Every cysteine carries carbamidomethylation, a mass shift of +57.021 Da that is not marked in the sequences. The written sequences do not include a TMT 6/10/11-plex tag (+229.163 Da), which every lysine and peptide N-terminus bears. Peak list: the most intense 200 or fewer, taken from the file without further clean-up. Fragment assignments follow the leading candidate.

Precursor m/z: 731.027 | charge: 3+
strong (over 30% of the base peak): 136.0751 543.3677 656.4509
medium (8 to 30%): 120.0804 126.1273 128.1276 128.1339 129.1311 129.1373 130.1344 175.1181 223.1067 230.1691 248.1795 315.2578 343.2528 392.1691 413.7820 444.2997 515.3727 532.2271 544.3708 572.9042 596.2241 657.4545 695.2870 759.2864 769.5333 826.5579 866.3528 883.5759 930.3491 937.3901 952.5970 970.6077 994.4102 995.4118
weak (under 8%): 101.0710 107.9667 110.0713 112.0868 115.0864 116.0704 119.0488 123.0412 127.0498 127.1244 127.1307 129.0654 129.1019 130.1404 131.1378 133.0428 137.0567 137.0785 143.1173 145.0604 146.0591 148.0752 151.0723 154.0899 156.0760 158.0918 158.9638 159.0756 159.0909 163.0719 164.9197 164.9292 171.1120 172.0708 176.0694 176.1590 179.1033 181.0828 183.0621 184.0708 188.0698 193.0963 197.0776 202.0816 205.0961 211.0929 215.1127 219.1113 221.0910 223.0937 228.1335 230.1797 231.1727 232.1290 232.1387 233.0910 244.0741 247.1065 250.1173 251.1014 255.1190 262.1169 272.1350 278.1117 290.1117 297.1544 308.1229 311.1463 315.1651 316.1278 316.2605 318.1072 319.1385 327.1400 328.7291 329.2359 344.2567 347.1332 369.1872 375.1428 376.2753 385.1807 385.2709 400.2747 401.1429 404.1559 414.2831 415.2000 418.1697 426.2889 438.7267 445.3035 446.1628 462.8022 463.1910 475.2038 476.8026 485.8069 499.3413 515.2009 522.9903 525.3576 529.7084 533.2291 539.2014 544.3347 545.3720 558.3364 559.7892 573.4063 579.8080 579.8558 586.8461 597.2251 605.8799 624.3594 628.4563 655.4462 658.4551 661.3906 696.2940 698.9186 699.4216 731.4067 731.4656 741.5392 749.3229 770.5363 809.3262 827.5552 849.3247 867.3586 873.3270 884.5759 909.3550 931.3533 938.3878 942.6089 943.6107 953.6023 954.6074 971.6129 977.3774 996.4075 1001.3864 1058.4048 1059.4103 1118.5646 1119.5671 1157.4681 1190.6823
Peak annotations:
- 175.12: y1 +R
- 232.14: y2 +G
- 392.17: y3 +C
- 539.20: y4 +M[Oxidation]
- 596.22: y5 +G
- 759.29: y6 +Y
- 873.33: y7 +N
- 930.35: y8 +G
- 1001.39: y9 +A
- 1058.40: y10 +G
- 529.71: y10 2+
- 343.25: b1 +I
- 444.30: b2 +T
- 543.37: b3 +V
- 656.45: b4 +I
- 769.53: b5 +I
- 826.56: b6 +G
- 883.58: b7 +G
- 970.61: b8 +S
- 1190.68: b10 +YG
- 158.09: y1-NH3
- 215.11: y2-NH3
- 375.14: y3-NH3
- 475.20: y4-CH4SO
- 532.23: y5-CH4SO
- 695.29: y6-CH4SO
- 809.33: y7-CH4SO
- 866.35: y8-CH4SO
- 937.39: y9-CH4SO
- 994.41: y10-CH4SO
- 1157.47: y11-CH4SO
- 426.29: b2-H2O
- 525.36: b3-H2O
- 952.60: b8-H2O
- 315.26: a1
- 515.37: a3
- 628.46: a4
- 741.54: a5
- 942.61: a8
- 101.07: GA-CO internal
- 127.05: GS-H2O internal
- 129.07: GA internal
- 143.12: IG-CO internal
- 145.06: GS internal
- 171.11: IG internal
- 172.07: GN internal
- 184.07: GGS-H2O internal
- 193.10: YG-CO internal
- 202.08: GGS internal
- 221.09: YG internal
- 223.11: SY-CO internal
- 228.13: IGG internal
- 233.09: SY-H2O internal
- 250.12: NY-CO internal
- 251.10: SY internal
- 278.11: NY internal
- 290.11: GSY-H2O internal
- 308.12: GSY internal
- 315.17: IGGS internal
- 112.09: R-NH3 immonium
- 133.04: C(cam) immonium
- 136.08: Y immonium
- 230.17: cleaved tag
- 126.13: tag reporter
- 127.12: tag reporter
- 127.13: tag reporter
- 128.13: tag reporter
- 128.13: tag reporter
- 129.13: tag reporter
- 129.14: tag reporter
- 130.13: tag reporter
- 130.14: tag reporter
- 131.14: tag reporter
- 137.08: Y immonium iso1
- 231.17: cleaved tag iso1
- 316.26: a1 iso1
- 344.26: b1 iso1
- 445.30: b2 iso1
- 533.23: y5-CH4SO iso1
- 544.37: b3 iso1
- 545.37: b3 iso2
- 597.23: y5 iso1
- 657.45: b4 iso1
- 658.46: b4 iso2
- 696.29: y6-CH4SO iso1
- 770.54: b5 iso1
- 827.56: b6 iso1
- 867.36: y8-CH4SO iso1
- 884.58: b7 iso1
- 931.35: y8 iso1
- 938.39: y9-CH4SO iso1
- 943.61: a8 iso1
- 953.60: b8-H2O iso1
- 954.61: b8-H2O iso2
- 971.61: b8 iso1
- 995.41: y10-CH4SO iso1
- 996.41: y10-CH4SO iso2
- 1059.41: y10 iso1
Interpretation: ITVIIGGSYGAGNYGM[Oxidation]CGR (0.99)
Bond coverage: 18 of 18
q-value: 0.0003
From protein: Methylcrotonoyl-CoA carboxylase beta chain, mitochondrial (Mccc2, Q3ULD5)
Location: 437-455
Observed mass: 2190.059 Da
Order taken from the database: none

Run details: The origin of the sample is Mus musculus. Experimental condition: material: CD4+ T cell blasts; extract: streptavidin affinity purification; mixed: p110δ-AviTag vs control pull-down, unstimulated vs TCR-stimulated. Proteins were digested with trypsin. The mass spectrometer used was Q Exactive Plus, with HCD as the fragmentation method.